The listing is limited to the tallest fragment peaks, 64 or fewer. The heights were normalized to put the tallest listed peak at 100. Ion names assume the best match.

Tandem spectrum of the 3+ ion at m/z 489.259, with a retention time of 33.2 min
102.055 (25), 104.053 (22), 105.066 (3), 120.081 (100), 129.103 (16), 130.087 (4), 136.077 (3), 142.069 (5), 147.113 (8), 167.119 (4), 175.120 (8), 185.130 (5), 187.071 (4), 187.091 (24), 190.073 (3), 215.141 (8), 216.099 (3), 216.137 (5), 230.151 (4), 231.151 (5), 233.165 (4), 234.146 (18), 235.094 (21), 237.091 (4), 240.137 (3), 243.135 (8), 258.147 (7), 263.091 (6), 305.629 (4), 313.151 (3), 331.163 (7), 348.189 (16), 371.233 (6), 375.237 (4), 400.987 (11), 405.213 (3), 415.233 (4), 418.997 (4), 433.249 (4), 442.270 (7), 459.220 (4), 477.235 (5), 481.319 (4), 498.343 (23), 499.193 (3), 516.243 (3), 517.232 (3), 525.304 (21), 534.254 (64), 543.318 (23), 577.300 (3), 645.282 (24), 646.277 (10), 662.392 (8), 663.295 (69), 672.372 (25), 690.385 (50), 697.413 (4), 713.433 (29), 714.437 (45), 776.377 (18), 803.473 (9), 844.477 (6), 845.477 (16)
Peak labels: 102.055 -> imm. E, 120.081 -> imm. F, 129.103 -> y1-H2O, 130.087 -> y1-NH3, 147.113 -> y1, 185.130 -> IA internal, 187.071 -> EG internal, 215.141 -> EI-CO internal, 216.137 -> y2-H2O, 230.151 -> a2, 234.146 -> y2, 240.137 -> b2-H2O, 243.135 -> EI internal, 258.147 -> b2, 331.163 -> y3-NH3, 348.189 -> y3, 371.233 -> b3, 433.249 -> IATF internal, 442.270 -> b4, 459.220 -> y4-H2O, 477.235 -> y4, 516.243 -> y5-H2O, 517.232 -> y5-NH3, 525.304 -> b5-H2O, 534.254 -> y5, 543.318 -> b5, 645.282 -> y6-H2O, 646.277 -> y6-NH3, 662.392 -> a6, 663.295 -> y6, 672.372 -> b6-H2O, 690.385 -> b6, 776.377 -> y7, 803.473 -> b7
Match: KEIATFLEGENSK
Confidence in the match: 0.99
Modified residues: none; Intensity explained: 67%; Cleavages seen: 11 of 12; Protein match: Mitochondrial import inner membrane translocase subunit TIM8 (TIM8, P57744); Protein positions: 18-30; Order not fixed by the main ion series: K1-E2

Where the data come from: Organism(s): Saccharomyces cerevisiae. Conditions of this sample: material: mitochondria; genotype: wild type; method: Orbitrap Exploris 480, DDA positive mode. Peptides were produced with trypsin as the protease. Fragmented by HCD.